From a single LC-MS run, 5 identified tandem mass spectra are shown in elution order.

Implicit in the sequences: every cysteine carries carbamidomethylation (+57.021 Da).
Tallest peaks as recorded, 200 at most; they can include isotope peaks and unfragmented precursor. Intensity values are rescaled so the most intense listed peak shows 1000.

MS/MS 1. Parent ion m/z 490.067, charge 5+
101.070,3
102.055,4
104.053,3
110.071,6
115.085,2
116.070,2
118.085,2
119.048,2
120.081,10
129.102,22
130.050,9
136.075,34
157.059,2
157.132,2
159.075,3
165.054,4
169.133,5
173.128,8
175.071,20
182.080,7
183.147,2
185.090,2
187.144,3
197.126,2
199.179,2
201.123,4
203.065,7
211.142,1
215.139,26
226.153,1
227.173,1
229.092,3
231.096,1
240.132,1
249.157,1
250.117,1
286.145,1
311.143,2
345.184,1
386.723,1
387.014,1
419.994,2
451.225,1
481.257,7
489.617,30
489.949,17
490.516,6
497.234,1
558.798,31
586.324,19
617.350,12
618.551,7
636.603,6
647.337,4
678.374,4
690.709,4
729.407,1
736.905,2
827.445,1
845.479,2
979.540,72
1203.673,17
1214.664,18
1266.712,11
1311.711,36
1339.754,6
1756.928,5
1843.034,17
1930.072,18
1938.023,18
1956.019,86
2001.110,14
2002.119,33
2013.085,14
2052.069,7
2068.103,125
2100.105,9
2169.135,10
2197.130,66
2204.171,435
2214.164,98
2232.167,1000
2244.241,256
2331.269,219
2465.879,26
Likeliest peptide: DSSRASLTRVHRQAYARLYPV (0.90)
Modifications: none
Molecular formula: C106H172N36O31
Explained intensity: 77%
Cleavages seen: 9 of 20
Protein: Large ribosomal subunit protein mL55 (MRPL55, Q7Z7F7)
Matched peaks:
- 118.085: y(1)
- 215.139: y(2)
- 736.905: y(12)(2+)
- 1843.034: y(15)
- 1930.072: y(16)
- 2001.110: y(17)
- 2244.241: y(19)
- 2331.269: y(20)
- 203.065: b(2)
- 1956.019: b(17)
- 2232.167: b(19)
- 197.126: y(2)-18
- 250.117: b(5)-18(2+)
- 1938.023: b(17)-18
- 2052.069: b(18)-17
- 2214.164: b(19)-18
- 175.071: a(2)
- 2204.171: a(19)
- 159.075: internal-AS
- 173.128: internal-SL-28
- 201.123: internal-SL
- 101.070: imm. Q
- 110.071: imm. H
- 136.075: imm. Y

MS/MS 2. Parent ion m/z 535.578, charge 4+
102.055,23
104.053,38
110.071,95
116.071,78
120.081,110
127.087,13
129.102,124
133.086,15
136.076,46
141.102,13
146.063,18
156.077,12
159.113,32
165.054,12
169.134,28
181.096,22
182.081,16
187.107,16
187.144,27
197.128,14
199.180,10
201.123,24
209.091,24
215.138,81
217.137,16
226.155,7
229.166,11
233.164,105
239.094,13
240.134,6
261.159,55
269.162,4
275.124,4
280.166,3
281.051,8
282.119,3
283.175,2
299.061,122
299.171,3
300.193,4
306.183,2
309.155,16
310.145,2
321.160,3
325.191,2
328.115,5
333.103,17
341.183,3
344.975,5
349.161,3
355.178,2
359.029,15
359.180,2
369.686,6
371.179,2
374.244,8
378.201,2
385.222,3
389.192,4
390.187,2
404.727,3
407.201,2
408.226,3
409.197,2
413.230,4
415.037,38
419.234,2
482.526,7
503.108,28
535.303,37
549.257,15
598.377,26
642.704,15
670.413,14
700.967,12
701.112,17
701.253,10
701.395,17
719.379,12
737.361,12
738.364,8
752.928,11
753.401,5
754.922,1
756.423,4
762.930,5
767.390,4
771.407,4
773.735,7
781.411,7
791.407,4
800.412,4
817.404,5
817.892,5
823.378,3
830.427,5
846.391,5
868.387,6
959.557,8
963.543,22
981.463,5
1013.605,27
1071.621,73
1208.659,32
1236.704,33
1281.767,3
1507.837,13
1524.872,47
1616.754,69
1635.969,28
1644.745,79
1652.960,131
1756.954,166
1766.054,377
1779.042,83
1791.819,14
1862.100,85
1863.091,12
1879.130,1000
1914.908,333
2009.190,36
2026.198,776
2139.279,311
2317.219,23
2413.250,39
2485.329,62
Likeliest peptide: IFIIKGLRKSNAAERRGPL (0.90)
Modifications: none
Molecular formula: C96H167N31O24
Explained intensity: 55%
Cleavages seen: 6 of 18
Protein: HLA class II histocompatibility antigen, DR alpha chain (HLA-DRA, P01903)
Matched peaks:
- 598.377: y(5)
- 1524.872: y(14)
- 762.930: y(14)(2+)
- 1652.960: y(15)
- 1766.054: y(16)
- 1879.130: y(17)
- 2026.198: y(18)
- 1013.605: y(18)(2+)
- 261.159: b(2)
- 374.244: b(3)
- 1507.837: y(14)-17
- 1862.100: y(17)-17
- 233.164: a(2)
- 2139.279: p
- 102.055: imm. E
- 120.081: imm. F
- 1863.091: y(17)-17+i

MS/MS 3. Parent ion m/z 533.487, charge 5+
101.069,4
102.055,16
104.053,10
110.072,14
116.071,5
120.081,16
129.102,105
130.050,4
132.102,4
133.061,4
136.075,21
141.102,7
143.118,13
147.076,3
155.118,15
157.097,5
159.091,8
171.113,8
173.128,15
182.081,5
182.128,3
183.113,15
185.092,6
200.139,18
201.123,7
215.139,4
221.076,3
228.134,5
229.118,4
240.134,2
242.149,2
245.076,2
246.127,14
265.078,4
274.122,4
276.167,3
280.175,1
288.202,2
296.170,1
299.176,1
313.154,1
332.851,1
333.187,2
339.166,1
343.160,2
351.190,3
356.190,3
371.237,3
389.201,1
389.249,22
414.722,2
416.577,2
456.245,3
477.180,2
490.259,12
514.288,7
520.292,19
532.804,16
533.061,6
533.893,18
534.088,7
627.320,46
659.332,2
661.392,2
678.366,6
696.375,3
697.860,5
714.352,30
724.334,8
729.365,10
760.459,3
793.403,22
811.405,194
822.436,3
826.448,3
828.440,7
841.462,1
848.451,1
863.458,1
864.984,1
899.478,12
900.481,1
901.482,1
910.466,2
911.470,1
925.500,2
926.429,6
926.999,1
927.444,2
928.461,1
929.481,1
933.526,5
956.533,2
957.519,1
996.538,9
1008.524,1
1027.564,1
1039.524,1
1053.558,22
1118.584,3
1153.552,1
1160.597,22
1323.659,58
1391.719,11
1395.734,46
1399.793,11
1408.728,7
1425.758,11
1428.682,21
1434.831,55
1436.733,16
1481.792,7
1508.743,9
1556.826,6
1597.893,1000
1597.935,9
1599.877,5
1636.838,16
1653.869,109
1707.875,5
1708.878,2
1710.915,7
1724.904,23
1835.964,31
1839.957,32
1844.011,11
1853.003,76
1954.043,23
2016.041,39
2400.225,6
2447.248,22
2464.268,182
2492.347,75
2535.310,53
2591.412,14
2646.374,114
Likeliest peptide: KAPSGRMSIVKNLQNLDPSHRISD (0.90)
Modifications: none
Molecular formula: C112H191N37O36S
Explained intensity: 25%
Cleavages seen: 14 of 23
Protein: Cholecystokinin (CCK, P06307)
Matched peaks:
- 221.076: y(2)
- 490.259: y(4)
- 627.320: y(5)
- 714.352: y(6)
- 811.405: y(7)
- 926.429: y(8)
- 1039.524: y(9)
- 1153.552: y(10)
- 697.860: y(12)(2+)
- 1508.743: y(13)
- 1636.838: y(14)
- 2464.268: y(22)
- 2535.310: y(23)
- 200.139: b(2)
- 299.176: b(6)(2+)
- 1027.564: b(10)
- 514.288: b(10)(2+)
- 1853.003: b(17)
- 926.999: b(17)(2+)
- 2447.248: y(22)-17
- 182.128: b(2)-18
- 183.113: b(2)-17
- 456.245: b(9)-17(2+)
- 1835.964: b(17)-17
- 343.160: internal-NLD
- 356.190: internal-NLQ
- 678.366: internal-PSHRIS
- 101.069: imm. Q
- 104.053: imm. M
- 110.072: imm. H

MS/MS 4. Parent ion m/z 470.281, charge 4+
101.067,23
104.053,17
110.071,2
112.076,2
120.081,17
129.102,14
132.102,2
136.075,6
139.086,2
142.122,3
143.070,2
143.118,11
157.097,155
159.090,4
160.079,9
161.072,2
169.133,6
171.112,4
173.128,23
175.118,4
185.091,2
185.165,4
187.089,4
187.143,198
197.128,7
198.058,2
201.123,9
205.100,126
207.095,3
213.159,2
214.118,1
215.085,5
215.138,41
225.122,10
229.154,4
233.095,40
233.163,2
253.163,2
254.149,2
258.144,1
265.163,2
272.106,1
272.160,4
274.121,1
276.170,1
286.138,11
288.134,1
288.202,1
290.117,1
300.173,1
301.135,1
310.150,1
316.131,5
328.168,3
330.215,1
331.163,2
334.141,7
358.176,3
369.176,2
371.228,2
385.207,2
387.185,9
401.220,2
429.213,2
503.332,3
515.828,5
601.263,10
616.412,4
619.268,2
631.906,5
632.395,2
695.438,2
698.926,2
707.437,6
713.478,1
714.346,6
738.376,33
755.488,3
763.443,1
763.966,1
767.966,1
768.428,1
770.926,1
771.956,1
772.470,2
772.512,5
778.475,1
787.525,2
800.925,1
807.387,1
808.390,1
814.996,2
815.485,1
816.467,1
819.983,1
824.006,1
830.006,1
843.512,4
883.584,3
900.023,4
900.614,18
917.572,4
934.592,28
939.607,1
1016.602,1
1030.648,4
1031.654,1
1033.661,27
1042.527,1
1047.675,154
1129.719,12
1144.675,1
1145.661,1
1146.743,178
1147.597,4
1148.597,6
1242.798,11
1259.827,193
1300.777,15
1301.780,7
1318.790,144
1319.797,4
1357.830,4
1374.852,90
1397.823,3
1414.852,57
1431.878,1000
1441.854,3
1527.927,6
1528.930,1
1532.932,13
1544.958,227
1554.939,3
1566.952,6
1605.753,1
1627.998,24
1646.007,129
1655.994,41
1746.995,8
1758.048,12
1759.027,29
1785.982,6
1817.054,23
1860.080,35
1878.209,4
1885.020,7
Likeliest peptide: TMTLGDIVFKRISKRI (0.99)
Modifications: none
Molecular formula: C84H148N24O22S
Explained intensity: 78%
Cleavages seen: 13 of 15
Protein: Fatty acid-binding protein, liver (FABP1, P07148)
Matched peaks:
- 132.102: y(1)
- 288.202: y(2)
- 503.332: y(4)
- 616.412: y(5)
- 772.512: y(6)
- 900.614: y(7)
- 1047.675: y(8)
- 1146.743: y(9)
- 1259.827: y(10)
- 1374.852: y(11)
- 1431.878: y(12)
- 1544.958: y(13)
- 1646.007: y(14)
- 233.095: b(2)
- 334.141: b(3)
- 619.268: b(6)
- 1746.995: b(15)
- 755.488: y(6)-17
- 883.584: y(7)-17
- 1030.648: y(8)-17
- 515.828: y(8)-17(2+)
- 1129.719: y(9)-17
- 1242.798: y(10)-17
- 1357.830: y(11)-17
- 1414.852: y(12)-17
- 707.437: y(12)-18(2+)
- 1527.927: y(13)-17
- 1627.998: y(14)-18
- 814.996: y(14)-17(2+)
- 1759.027: y(15)-18
- 215.085: b(2)-18
- 316.131: b(3)-18
- 429.213: b(4)-18
- 601.263: b(6)-18
- 714.346: b(7)-18
- 205.100: a(2)
- 143.118: internal-LG-28
- 171.112: internal-LG
- 173.128: internal-IS-28
- 185.165: internal-IV-28
- 187.143: internal-TL-28
- 197.128: internal-TL-18
- 201.123: internal-IS
- 213.159: internal-IV
- 215.138: internal-TL
- 254.149: internal-TLG-18
- 272.160: internal-TLG
- 276.170: internal-FK
- 286.138: internal-LGD
- 385.207: internal-GDIV
- 387.185: internal-TLGD
- 104.053: imm. M
- 120.081: imm. F
- 1031.654: y(8)-17+i
- 1528.930: y(13)-17+i

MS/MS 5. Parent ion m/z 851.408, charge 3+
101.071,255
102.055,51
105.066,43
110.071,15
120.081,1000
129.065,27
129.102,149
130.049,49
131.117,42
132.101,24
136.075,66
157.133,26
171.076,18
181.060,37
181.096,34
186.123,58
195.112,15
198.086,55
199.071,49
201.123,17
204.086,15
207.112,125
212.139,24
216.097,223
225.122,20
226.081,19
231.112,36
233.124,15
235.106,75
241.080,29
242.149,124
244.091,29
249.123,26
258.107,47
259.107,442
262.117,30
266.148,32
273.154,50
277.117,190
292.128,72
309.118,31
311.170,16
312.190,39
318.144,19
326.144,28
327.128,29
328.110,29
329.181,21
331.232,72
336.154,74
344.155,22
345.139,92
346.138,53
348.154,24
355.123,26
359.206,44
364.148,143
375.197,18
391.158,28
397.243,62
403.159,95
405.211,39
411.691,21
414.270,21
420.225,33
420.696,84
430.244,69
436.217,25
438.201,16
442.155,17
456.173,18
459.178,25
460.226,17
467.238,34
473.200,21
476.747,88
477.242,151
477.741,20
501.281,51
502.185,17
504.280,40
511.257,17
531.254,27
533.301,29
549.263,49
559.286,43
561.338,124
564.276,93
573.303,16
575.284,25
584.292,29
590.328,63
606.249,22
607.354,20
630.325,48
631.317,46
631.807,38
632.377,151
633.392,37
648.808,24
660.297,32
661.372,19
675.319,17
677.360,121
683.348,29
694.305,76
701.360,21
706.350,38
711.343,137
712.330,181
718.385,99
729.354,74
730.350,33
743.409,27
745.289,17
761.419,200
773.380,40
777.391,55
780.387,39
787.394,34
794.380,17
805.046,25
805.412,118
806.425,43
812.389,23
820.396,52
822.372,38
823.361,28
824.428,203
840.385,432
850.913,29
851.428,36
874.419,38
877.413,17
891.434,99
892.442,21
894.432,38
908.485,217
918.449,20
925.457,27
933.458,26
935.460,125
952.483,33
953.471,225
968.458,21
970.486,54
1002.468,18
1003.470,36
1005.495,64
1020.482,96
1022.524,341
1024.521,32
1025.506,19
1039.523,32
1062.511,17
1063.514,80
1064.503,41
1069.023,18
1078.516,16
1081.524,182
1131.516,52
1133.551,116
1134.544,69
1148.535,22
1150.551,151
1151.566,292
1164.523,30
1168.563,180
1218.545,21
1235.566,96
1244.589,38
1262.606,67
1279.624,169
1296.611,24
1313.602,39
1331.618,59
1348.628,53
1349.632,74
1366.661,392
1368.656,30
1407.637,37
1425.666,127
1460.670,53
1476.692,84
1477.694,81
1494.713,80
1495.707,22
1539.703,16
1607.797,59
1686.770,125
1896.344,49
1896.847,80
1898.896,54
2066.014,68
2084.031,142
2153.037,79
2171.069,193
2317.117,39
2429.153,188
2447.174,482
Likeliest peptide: [Acetyl]-SFSGKYQLQSQENFEAFMKAIG (0.98)
Modifications: acetylation on the N-terminus
Molecular formula: C115H170N28O36S
Explained intensity: 46%
Cleavages seen: 13 of 21
Protein: Fatty acid-binding protein, liver (FABP1, P07148)
Matched peaks:
- 564.276: y(10)(2+)
- 1002.468: y(17)(2+)
- 130.049: b(1)
- 277.117: b(2)
- 364.148: b(3)
- 549.263: b(5)
- 712.330: b(6)
- 840.385: b(7)
- 420.696: b(7)(2+)
- 953.471: b(8)
- 477.242: b(8)(2+)
- 1081.524: b(9)
- 1168.563: b(10)
- 1296.611: b(11)
- 648.808: b(11)(2+)
- 1425.666: b(12)
- 1539.703: b(13)
- 1686.770: b(14)
- 242.149: y(3)-18
- 1366.661: y(12)-18
- 2171.069: y(19)-18
- 259.107: b(2)-18
- 403.159: b(4)-18
- 531.254: b(5)-18
- 348.154: b(6)-17(2+)
- 822.372: b(7)-18
- 823.361: b(7)-17
- 411.691: b(7)-18(2+)
- 935.460: b(8)-18
- 1063.514: b(9)-18
- 1064.503: b(9)-17
- 1150.551: b(10)-18
- 1407.637: b(12)-18
- 102.055: a(1)
- 249.123: a(2)
- 336.154: a(3)
- 812.389: a(7)
- 186.123: internal-GK
- 198.086: internal-QS-18
- 207.112: internal-FS-28
- 216.097: internal-QS
- 226.081: internal-EN-18
- 235.106: internal-FS
- 244.091: internal-EN
- 258.107: internal-QE
- 262.117: internal-NF
- 273.154: internal-SGK
- 292.128: internal-YQ
- 311.170: internal-LQS-18
- 326.144: internal-QSQ-18
- 327.128: internal-SQE-18
- 329.181: internal-LQS
- 344.155: internal-QSQ
- 345.139: internal-SQE
- 391.158: internal-ENF
- 405.211: internal-YQL
- 420.225: internal-KYQ
- 436.217: internal-SGKY
- 459.178: internal-SQEN
- 473.200: internal-QSQE
- 101.071: imm. Q
- 120.081: imm. F
- 136.075: imm. Y
- 477.741: b(8)(2+)+i

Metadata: Sample organism: Homo sapiens. Biopsies were homogenised in 6 M guanidine HCl, proteins were precipitated with 80% acetonitrile, and peptides were cleaned by HLB micro-elution SPE, then reduced and alkylated. Nano/normal-flow LC-MS/MS ran on a Q Exactive Plus with data-dependent acquisition; peptides were identified in Peaks. No digest: the peptides were measured without adding a protease.